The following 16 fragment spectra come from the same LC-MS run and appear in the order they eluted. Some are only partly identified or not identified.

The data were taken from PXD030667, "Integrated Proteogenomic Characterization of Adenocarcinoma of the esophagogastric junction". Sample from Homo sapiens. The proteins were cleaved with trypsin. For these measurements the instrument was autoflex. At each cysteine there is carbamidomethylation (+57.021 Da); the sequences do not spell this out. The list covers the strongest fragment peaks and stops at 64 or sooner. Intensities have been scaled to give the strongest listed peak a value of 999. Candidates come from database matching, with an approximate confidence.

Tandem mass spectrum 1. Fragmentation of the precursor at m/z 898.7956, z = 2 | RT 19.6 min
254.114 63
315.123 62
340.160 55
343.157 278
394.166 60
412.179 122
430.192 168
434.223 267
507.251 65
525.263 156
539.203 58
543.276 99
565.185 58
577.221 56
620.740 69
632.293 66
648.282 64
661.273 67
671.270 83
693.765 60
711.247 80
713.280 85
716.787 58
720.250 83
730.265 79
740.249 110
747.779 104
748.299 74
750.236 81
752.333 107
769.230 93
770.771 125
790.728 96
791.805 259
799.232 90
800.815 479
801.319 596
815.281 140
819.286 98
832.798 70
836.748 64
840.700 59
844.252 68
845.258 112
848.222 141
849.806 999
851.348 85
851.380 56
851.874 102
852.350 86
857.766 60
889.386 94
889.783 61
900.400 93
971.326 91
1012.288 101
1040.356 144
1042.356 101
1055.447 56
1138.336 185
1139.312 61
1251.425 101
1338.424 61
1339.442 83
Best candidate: ASTTSLS[Phospho]GS[Phospho]DS[Phospho]ETEGK [0.80] or ASTTS[Phospho]LSGS[Phospho]DS[Phospho]ETEGK [0.10]
Precursor neutral mass: 1795.577 Da
Peak identities (first sequence):
- 343.157: b4-H2O
- 430.192: b5-H2O
- 434.223: y4
- 543.276: b6-H2O
- 632.293: y6-H3PO4
- 720.250: y13-H3PO4++
- 730.265: y6
- 769.230: y13++
- 770.771: y14-H3PO4++
- 849.806: precursor-H3PO4++
- 889.783: precursor-H2O++
- 971.326: y9-H3PO4
- 1012.288: y8
- 1138.336: y10-H3PO4
- 1251.425: y11-H3PO4
- 1338.424: y12-H3PO4

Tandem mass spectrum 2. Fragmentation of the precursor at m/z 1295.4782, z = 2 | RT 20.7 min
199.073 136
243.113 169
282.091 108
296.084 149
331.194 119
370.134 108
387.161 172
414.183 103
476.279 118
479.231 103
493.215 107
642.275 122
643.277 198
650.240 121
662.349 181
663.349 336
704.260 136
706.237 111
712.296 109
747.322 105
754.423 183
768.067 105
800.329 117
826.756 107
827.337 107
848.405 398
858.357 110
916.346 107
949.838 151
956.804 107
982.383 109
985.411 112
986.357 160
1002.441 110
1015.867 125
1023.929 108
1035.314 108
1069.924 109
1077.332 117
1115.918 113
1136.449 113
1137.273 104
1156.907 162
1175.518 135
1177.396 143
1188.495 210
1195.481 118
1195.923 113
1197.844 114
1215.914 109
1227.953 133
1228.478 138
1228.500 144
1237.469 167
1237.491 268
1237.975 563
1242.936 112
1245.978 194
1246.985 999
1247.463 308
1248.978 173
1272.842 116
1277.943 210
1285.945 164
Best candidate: NQSGATTSS[Phospho]GDTES[Phospho]EEGEGETTVR selected as M+1 [0.40] or NQSGATTSSGDT[Phospho]ES[Phospho]EEGEGETTVR selected as M+1 [0.15] or NQSGATTS[Phospho]SGDTES[Phospho]EEGEGETTVR selected as M+1 [0.10]
Precursor neutral mass: 2588.942 Da (M+1 peak)
Peak identities (first sequence):
- 243.113: b2
- 370.134: b4-NH3
- 387.161: b4
- 476.279: y4
- 642.275: b7-H2O
- 643.277: b7-NH3
- 662.349: y6
- 663.349: y6 isotope
- 747.322: b8
- 848.405: y8
- 916.346: y17-H3PO4++
- 956.804: y17-NH3++
- 1015.867: y18++
- 1175.518: y11-H3PO4
- 1237.975: y23++
- 1245.978: precursor-H3PO4++

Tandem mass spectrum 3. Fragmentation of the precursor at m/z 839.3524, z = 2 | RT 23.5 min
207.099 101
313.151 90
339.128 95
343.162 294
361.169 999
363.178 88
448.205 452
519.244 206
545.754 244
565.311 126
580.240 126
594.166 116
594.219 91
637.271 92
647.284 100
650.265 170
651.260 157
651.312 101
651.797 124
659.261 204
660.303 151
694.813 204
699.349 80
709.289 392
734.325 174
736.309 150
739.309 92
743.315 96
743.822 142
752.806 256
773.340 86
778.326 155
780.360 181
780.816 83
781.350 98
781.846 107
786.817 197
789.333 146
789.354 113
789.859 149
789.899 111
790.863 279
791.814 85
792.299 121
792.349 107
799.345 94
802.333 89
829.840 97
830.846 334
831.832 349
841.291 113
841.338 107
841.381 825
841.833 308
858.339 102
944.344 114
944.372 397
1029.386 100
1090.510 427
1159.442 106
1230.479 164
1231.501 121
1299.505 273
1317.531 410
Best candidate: SMAHS[Phospho]PGPVSQASPGTS [0.75] or S[Phospho]MAHSPGPVSQASPGTS [0.20]
Precursor neutral mass: 1676.690 Da
Peak identities (first sequence):
- 207.099: y2
- 313.151: int. ASPG
- 343.162: y4-H2O
- 361.169: y4
- 448.205: y5
- 519.244: y6
- 580.240: b11++
- 594.166: b5
- 650.265: b7-H3PO4
- 659.261: b13++
- 734.325: y8
- 736.309: b15++
- 778.326: b16-NH3++
- 786.817: b16++
- 830.846: precursor-NH3++
- 944.372: b9
- 1159.442: b11
- 1230.479: b12
- 1299.505: b13-H2O
- 1317.531: b13

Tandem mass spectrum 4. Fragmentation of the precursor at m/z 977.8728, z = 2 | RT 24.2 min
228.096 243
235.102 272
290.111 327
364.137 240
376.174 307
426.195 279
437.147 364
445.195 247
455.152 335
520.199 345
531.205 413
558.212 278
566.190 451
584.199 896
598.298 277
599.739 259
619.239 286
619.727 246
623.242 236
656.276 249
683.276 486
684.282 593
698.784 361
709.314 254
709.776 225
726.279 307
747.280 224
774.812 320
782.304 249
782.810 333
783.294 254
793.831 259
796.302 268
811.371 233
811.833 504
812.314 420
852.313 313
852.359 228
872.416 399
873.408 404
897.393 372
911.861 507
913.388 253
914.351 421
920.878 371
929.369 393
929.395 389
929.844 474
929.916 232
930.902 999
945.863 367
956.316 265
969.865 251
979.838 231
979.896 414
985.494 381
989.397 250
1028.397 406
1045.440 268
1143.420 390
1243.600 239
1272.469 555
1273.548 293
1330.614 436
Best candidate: GSYM[Oxidation]EVEDNRS[Phospho]QVETD [0.98]
Explained intensity: 35% | Precursor neutral mass: 1953.731 Da | Cleavage: one end was not made by the enzyme
Peak identities:
- 290.111: b3-H2O
- 364.137: y3
- 437.147: b4-H2O
- 445.195: y4-H2O
- 455.152: b4
- 520.199: b5-CH4SO
- 566.190: b5-H2O
- 584.199: b5
- 683.276: b6
- 796.302: b13++
- 811.833: b14-H3PO4++
- 812.314: b7
- 852.313: b14-NH3++
- 914.351: y7
- 945.863: precursor-CH4SO++
- 1028.397: y8
- 1045.440: y9-H3PO4
- 1143.420: y9
- 1272.469: y10
- 1273.548: y11-H3PO4

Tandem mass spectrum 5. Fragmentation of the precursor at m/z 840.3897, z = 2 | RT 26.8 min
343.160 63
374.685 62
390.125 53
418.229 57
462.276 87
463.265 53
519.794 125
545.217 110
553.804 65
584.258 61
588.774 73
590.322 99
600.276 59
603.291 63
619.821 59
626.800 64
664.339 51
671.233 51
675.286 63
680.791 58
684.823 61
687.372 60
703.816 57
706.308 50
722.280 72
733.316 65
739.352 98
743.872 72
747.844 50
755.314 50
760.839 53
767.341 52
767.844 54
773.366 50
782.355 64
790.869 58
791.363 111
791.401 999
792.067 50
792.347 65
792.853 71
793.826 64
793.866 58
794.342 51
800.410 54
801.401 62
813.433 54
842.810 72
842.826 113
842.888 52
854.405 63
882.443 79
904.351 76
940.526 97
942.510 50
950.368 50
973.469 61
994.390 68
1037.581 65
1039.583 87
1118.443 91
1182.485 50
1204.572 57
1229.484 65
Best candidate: VSSSDS[Phospho]PPRPQPAFK [0.98]
Explained intensity: 38% | Precursor neutral mass: 1678.765 Da | Cleavage: one end was not made by the enzyme
Peak identities:
- 343.160: b4-H2O
- 462.276: y4
- 545.217: b6-H3PO4
- 553.804: y10-H3PO4++
- 590.322: y5
- 687.372: y6
- 703.816: y12++
- 767.341: b14++
- 767.844: b14++ isotope
- 782.355: y14-NH3++
- 790.869: y14++
- 791.401: precursor-H3PO4++
- 940.526: y8
- 1037.581: y9
- 1204.572: y10

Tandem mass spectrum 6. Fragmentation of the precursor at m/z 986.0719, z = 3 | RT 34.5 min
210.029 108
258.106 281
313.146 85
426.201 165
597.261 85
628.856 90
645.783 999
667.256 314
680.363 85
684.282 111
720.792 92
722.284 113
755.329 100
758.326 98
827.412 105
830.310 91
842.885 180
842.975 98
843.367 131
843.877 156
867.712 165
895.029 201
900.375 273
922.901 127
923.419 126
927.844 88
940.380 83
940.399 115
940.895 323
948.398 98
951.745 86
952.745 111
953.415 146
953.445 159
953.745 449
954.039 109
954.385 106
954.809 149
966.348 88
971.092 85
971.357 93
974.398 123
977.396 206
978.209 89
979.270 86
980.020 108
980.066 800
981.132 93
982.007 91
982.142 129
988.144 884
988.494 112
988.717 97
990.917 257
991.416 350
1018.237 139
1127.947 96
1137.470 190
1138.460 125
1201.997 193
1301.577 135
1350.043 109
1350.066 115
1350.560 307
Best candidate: QEPAEEYETPES[Phospho]PVPPARS[Phospho]PS[Phospho]PPPK [0.25]
Precursor neutral mass: 2955.194 Da
Peak identities:
- 258.106: b2
- 426.201: b4
- 597.261: y10++
- 645.783: y11++
- 667.256: b6-NH3
- 684.282: b6
- 830.310: b7-NH3
- 842.885: y15-H3PO4++
- 900.375: y23+++
- 940.399: y16++
- 953.415: precursor-H3PO4+++
- 953.745: precursor-H3PO4+++ isotope
- 980.066: precursor-H2O+++
- 990.917: y17++
- 991.416: y17++ isotope
- 1127.947: b19++
- 1350.066: y23++
- 1350.560: y23++ isotope

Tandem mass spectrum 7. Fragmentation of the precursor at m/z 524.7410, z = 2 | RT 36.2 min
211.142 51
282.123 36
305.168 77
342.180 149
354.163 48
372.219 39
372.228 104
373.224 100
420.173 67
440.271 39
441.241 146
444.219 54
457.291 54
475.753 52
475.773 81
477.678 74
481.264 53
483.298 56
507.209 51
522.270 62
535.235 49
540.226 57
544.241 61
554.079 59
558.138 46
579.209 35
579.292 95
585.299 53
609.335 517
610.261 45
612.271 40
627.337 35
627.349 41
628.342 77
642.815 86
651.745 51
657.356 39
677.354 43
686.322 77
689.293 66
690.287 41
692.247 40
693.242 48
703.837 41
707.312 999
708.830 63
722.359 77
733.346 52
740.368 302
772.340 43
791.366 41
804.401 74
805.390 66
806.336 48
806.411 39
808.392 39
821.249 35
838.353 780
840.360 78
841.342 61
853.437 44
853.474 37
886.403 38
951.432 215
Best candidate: PIMPAS[Phospho]PQK [0.99]
Explained intensity: 61% | Precursor neutral mass: 1047.467 Da | Cleavage: one end was not made by the enzyme
Peak identities:
- 211.142: b2
- 305.168: y6-H3PO4++
- 342.180: b3
- 354.163: y6++
- 372.228: y3
- 441.241: y4-H3PO4
- 475.753: precursor-H3PO4++
- 579.292: b6-H3PO4
- 609.335: y6-H3PO4
- 610.261: y5
- 689.293: y6-H2O
- 690.287: y6-NH3
- 707.312: y6
- 740.368: y7-H3PO4
- 804.401: b8-H3PO4
- 838.353: y7
- 853.474: y8-H3PO4
- 951.432: y8

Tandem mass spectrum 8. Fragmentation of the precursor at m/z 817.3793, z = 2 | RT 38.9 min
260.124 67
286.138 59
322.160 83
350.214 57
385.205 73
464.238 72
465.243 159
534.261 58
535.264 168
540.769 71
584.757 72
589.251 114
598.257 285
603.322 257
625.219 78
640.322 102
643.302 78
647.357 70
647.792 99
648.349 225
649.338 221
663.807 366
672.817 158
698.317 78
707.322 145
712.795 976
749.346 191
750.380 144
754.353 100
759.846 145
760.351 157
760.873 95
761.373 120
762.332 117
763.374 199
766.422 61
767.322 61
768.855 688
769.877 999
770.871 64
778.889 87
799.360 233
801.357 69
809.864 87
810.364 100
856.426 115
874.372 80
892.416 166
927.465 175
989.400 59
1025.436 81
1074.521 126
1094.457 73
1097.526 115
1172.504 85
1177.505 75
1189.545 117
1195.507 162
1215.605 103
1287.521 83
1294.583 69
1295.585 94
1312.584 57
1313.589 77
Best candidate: GFLERPS[Phospho]SASTVTTT [0.60] or GFLERPSS[Phospho]ASTVTTT [0.30]
Precursor neutral mass: 1632.744 Da
Peak identities (first sequence):
- 260.124: int. AST
- 322.160: y3
- 385.205: b7-H3PO4++
- 464.238: b9-H3PO4++
- 598.257: b11-H2O++
- 603.322: b5
- 647.792: b12-H2O++
- 698.317: b13-H2O++
- 707.322: b13++
- 856.426: b8-H3PO4
- 927.465: b9-H3PO4
- 1025.436: b9
- 1094.457: b10-H2O
- 1195.507: b11-H2O
- 1294.583: b12-H2O
- 1295.585: b12-H2O isotope
- 1312.584: b12
- 1313.589: b12 isotope

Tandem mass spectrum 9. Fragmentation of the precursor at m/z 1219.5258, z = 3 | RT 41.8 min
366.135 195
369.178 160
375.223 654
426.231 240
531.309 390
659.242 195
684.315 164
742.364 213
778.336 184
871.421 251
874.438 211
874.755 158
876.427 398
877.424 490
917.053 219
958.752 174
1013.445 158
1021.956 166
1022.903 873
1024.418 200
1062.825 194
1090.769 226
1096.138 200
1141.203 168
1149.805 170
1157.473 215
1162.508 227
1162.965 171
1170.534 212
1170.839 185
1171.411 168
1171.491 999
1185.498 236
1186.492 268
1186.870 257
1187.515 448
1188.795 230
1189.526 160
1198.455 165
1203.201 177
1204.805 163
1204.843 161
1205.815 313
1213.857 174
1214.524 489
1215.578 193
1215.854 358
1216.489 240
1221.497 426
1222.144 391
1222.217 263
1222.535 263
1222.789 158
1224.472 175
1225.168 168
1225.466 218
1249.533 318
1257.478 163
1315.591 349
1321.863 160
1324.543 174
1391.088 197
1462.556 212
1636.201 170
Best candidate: EAVSNIQENTQTPTVQEES[Phospho]EEEEVDETGVEVK [0.60]
Precursor neutral mass: 3655.556 Da
Peak identities:
- 369.178: b4-H2O
- 375.223: y3
- 426.231: int. PTVQ
- 531.309: y5
- 684.315: int. PTVQEE
- 742.364: b7
- 871.421: b8
- 876.427: y8
- 1022.903: y17++
- 1162.508: y20-H2O++
- 1162.965: y20-NH3++
- 1171.491: y20++
- 1186.870: precursor-H3PO4+++
- 1213.857: precursor-NH3+++
- 1215.578: y11-H2O
- 1315.591: b12

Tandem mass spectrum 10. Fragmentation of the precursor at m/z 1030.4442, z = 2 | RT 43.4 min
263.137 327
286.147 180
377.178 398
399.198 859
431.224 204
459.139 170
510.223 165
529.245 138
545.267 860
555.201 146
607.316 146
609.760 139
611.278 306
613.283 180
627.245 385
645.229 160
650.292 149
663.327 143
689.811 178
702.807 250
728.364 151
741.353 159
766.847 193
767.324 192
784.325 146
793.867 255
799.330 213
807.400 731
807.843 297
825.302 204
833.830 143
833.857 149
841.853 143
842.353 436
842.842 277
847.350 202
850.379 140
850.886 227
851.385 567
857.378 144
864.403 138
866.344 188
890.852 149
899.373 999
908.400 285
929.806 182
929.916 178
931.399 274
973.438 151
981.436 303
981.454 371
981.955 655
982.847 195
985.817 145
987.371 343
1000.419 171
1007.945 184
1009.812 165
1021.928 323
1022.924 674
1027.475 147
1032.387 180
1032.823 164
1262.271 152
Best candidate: NSKS[Phospho]PTEYHEPVYANPF [0.90]
Explained intensity: 48% | Precursor neutral mass: 2058.874 Da | Cleavage: one end was not made by the enzyme
Peak identities:
- 263.137: y2
- 377.178: y3
- 399.198: b4-H3PO4
- 431.224: int. PVYA
- 545.267: int. PVYAN
- 611.278: y5
- 627.245: b10++
- 807.400: y7
- 833.830: b14-NH3++
- 842.353: b14++
- 850.379: b15-H3PO4++
- 850.886: b15-H3PO4++ isotope
- 890.852: b15-NH3++
- 899.373: b15++
- 929.916: y15++
- 973.438: y16++
- 981.454: precursor-H3PO4++
- 981.955: precursor-H3PO4++ isotope
- 987.371: b8
- 1021.928: precursor-NH3++

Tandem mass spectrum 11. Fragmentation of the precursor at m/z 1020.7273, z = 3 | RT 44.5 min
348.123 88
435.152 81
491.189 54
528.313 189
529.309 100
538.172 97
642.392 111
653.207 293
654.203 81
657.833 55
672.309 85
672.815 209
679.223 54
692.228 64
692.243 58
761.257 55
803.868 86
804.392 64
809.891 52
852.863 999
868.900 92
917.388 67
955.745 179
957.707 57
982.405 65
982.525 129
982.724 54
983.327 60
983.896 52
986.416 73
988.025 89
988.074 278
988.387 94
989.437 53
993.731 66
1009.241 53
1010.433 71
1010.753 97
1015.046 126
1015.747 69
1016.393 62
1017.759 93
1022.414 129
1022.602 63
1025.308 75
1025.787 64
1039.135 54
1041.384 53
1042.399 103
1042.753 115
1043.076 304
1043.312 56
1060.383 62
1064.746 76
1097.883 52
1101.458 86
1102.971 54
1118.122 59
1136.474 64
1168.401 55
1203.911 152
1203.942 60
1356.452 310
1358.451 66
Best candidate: M[Oxidation]AESPCS[Phospho]PSGQQPPS[Phospho]PPS[Phospho]PDELPANVK [0.80]
Precursor neutral mass: 3059.160 Da
Peak identities:
- 348.123: b3
- 435.152: b4
- 528.313: y5
- 672.309: y12++
- 692.243: b6
- 761.257: b7-H3PO4
- 803.868: y15-H3PO4++
- 852.863: y15++
- 982.525: y9
- 988.074: precursor-H3PO4+++
- 1015.046: precursor-NH3+++
- 1025.308: b9-H2O
- 1043.312: b9
- 1101.458: y20++
- 1356.452: b12

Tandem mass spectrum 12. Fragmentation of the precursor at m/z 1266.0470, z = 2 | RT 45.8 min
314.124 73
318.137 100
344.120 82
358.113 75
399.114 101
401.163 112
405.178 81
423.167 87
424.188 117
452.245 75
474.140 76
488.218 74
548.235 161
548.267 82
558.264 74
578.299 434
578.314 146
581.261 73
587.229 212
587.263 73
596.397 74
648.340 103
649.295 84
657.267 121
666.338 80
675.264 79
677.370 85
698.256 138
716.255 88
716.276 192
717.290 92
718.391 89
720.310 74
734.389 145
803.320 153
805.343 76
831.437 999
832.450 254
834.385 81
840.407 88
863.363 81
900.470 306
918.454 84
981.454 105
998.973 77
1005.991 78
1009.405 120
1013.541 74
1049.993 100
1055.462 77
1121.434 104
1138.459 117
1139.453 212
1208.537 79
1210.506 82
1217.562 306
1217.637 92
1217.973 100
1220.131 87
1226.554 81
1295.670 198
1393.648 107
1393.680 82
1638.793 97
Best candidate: STFSPTDSGEEPGQLS[Phospho]PGVQFQR [0.90]
Explained intensity: 41% | Precursor neutral mass: 2530.079 Da | Cleavage: one end was not made by the enzyme
Peak identities:
- 318.137: b3-H2O
- 401.163: int. SPTD
- 405.178: b4-H2O
- 578.299: y4
- 587.229: int. PTDSGE
- 648.340: y12-H3PO4++
- 677.370: y5
- 734.389: y6
- 805.343: b8-H2O
- 831.437: y7
- 900.470: y8-H3PO4
- 1005.991: y19-H3PO4++
- 1009.405: b10
- 1013.541: y9-H3PO4
- 1138.459: b11
- 1295.670: y12-H3PO4
- 1393.648: y12

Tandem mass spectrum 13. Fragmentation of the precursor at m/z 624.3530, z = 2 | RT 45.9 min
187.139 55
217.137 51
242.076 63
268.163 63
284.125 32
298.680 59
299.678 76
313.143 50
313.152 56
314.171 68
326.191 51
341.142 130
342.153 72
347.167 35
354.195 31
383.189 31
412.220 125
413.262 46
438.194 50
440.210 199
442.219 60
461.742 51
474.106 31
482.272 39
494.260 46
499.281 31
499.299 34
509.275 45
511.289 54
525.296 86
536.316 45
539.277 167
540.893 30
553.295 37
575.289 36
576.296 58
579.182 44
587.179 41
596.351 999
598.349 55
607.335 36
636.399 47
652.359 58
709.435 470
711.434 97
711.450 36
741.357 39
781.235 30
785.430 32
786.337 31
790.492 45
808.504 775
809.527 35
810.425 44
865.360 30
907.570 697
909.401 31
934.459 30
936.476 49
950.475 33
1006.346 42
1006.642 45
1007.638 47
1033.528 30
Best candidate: no confident match
Precursor neutral mass: 1246.691 Da

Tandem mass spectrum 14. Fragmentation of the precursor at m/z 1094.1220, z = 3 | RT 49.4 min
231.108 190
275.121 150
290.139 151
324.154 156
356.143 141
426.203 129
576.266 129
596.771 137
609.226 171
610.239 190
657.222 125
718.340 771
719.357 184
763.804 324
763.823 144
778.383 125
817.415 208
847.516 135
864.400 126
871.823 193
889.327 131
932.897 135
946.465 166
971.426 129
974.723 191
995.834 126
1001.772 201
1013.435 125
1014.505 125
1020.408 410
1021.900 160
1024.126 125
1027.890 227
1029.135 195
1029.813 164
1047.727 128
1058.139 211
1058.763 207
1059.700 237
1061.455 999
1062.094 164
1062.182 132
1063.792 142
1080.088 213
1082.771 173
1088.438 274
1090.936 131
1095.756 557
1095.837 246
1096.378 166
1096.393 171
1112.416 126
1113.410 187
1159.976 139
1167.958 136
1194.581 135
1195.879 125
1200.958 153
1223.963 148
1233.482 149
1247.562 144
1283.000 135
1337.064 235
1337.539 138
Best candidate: RVS[Phospho]GEPQQS[Phospho]GDGSLS[Phospho]PQAEAIEVAAGESAGR [0.20] or RVS[Phospho]GEPQQSGDGS[Phospho]LS[Phospho]PQAEAIEVAAGESAGR [0.20] or RVS[Phospho]GEPQQS[Phospho]GDGS[Phospho]LSPQAEAIEVAAGESAGR [0.10] or RVSGEPQQS[Phospho]GDGS[Phospho]LS[Phospho]PQAEAIEVAAGESAGR [0.05]
Precursor neutral mass: 3279.344 Da
Peak identities (first sequence):
- 324.154: y7++
- 576.266: y6
- 609.226: b5
- 718.340: y8
- 778.383: y16++
- 817.415: y9
- 946.465: y10
- 1061.455: precursor-H3PO4+++
- 1088.438: precursor-NH3+++
- 1159.976: y23++
- 1167.958: b21++
- 1223.963: b22-NH3++

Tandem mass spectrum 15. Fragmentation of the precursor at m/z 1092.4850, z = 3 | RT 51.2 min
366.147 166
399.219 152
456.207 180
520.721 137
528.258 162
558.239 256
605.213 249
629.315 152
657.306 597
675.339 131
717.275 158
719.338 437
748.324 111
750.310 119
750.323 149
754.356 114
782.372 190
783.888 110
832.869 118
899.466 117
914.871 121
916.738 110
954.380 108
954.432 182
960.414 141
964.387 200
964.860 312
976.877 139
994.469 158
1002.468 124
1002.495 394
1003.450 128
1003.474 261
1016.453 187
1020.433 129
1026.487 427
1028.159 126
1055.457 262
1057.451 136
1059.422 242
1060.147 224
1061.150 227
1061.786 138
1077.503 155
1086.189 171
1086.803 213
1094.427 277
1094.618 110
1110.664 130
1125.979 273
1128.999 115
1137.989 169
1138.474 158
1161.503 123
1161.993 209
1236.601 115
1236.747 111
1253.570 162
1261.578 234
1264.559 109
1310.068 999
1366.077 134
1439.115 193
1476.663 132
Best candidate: VEAVEEPEAAPILGPGEPGPQAPS[Phospho]RT[Phospho]PS[Phospho]PR [0.75]
Precursor neutral mass: 3274.433 Da
Peak identities:
- 399.219: b4
- 528.258: b5
- 629.315: a6
- 657.306: b6
- 717.275: y11++
- 754.356: b7
- 954.432: b9
- 964.387: y17++
- 1086.803: precursor-NH3+++
- 1125.979: y20++
- 1161.503: y21++
- 1310.068: y24++
- 1366.077: y25-NH3++
- 1439.115: y26++

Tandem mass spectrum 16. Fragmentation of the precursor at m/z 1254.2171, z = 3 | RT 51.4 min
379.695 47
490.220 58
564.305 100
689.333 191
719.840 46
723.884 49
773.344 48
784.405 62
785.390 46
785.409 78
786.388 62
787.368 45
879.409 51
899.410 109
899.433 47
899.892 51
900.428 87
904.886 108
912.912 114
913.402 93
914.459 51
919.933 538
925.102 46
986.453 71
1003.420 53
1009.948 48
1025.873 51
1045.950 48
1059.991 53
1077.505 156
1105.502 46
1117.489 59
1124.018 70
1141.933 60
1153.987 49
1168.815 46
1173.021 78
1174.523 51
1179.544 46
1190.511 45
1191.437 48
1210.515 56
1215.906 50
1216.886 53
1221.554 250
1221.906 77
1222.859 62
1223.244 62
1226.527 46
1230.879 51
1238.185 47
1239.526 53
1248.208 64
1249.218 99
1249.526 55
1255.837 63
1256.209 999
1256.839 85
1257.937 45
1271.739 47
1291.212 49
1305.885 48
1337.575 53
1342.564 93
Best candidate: RPYTGNPQYT[Phospho]YNNWSPPVQSNETSN[Deamidated]GYFLER [0.90]
Explained intensity: 34% | Precursor neutral mass: 3759.629 Da
Peak identities:
- 564.305: y4
- 689.333: b6
- 773.344: y13++
- 784.405: y6
- 786.388: b7
- 899.433: y7
- 912.912: b15-H3PO4++
- 914.459: b8
- 919.933: y16++
- 986.453: y8
- 1009.948: b17-H3PO4++
- 1077.505: b9
- 1221.554: precursor-H3PO4+++
- 1248.208: precursor-H2O+++
- 1337.575: b22++
- 1342.564: y22++